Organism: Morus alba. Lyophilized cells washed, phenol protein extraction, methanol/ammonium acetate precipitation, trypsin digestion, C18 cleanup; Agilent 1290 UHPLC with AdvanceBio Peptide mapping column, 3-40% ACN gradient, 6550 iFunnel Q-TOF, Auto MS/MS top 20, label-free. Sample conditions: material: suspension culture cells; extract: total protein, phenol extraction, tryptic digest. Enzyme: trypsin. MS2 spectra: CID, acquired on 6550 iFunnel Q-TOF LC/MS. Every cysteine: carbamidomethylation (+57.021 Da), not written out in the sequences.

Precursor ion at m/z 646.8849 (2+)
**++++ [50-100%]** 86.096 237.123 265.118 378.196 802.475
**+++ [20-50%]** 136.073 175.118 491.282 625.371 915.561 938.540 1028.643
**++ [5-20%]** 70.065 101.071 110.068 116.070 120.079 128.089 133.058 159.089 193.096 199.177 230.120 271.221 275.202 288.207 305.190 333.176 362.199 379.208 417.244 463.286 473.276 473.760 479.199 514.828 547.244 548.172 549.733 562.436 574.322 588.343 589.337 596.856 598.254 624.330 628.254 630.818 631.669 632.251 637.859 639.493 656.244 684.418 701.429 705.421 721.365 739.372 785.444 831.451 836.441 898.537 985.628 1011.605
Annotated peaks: 86.096 imm(L/I) | 175.118 y1 | 237.123 a2 | 265.118 b2 | 288.207 y2 | 378.196 b3 | 417.244 y3 | 463.286 a4 | 473.276 b4-H2O | 491.282 b4 | 514.828 y8^2 | 574.322 b5-H2O | 588.343 y4 | 701.429 y5 | 705.421 b6 | 785.444 y6-NH3 | 802.475 y6 | 898.537 y7-NH3 | 915.561 y7 | 1011.605 y8-NH3 | 1028.643 y8
Peptide candidates: {"TYLLTLK[Carbamyl]EIR": 0.90}
Formula: C59H101N15O17; Theoretical neutral mass: 1291.7500 Da; Error: +4.1 ppm; Intensity explained: 56%; Bonds covered: 8 of 9; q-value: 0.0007; Protein: ATP synthase 24 kDa subunit (L484_005188, W9QC63); Position in protein: 222-231; Order not shown by the fragments: T1-Y2